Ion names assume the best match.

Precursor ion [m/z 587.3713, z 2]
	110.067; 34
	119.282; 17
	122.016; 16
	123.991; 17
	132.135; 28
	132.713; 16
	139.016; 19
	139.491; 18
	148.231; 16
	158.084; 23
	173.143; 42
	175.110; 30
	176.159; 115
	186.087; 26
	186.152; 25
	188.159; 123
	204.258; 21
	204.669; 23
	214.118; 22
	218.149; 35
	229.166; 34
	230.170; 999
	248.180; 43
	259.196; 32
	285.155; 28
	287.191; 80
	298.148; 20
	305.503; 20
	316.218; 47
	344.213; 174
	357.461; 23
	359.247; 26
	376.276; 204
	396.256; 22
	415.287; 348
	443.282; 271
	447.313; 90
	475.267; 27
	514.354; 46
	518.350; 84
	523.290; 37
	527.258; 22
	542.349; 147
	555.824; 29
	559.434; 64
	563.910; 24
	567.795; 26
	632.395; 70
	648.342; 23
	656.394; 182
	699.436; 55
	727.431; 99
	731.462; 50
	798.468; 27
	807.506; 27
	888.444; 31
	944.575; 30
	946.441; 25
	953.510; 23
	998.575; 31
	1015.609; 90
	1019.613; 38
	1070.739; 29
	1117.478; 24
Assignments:
y1+ +K(tmt): 376.276
y2+ +A: 447.313
y3+ +A: 518.350
y4+ +N: 632.395
y5+ +V: 731.462
b1+ +(tmt)-G: 287.191
b2+ +G: 344.213
b3+ +V: 443.282
b4+ +V: 542.349
b5+ +N: 656.394
b6+ +A: 727.431
b7+ +A: 798.468
y1-NH3+: 359.247
a1+: 259.196
a2+: 316.218
a3+: 415.287
a4+: 514.354
a6+: 699.436
internal NA: 186.087
internal VN: 214.118
internal VNA: 285.155
tag ion: 230.170
Rank 1: (tmt)-GGVVNAAK(tmt) (near certain, 99%)
Modifications: a TMT 6/10/11-plex tag on the N-terminus and a TMT 6/10/11-plex tag on K8; Formula: C46[13C]8H94N12[15N]2O14; Calculated monoisotopic mass: 1172.7283 Da; Precursor error: -0.2 ppm; Share of listed intensity explained: 69%; Bonds covered: 7 of 7; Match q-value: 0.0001; Protein: U2 snRNP-associated SURP motif-containing protein (U2SURP, O15042); Protein's organism: Homo sapiens; Residues the ladder does not order: none

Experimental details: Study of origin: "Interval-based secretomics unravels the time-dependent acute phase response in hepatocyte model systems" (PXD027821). Organism of origin: Homo sapiens. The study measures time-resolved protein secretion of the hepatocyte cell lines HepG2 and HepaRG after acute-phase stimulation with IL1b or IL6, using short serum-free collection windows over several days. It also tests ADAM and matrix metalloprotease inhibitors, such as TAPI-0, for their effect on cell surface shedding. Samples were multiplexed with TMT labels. Conditions of this sample: material: secretome (cell culture supernatant). Peptides were generated by digestion with trypsin. MS instrument: Q Exactive.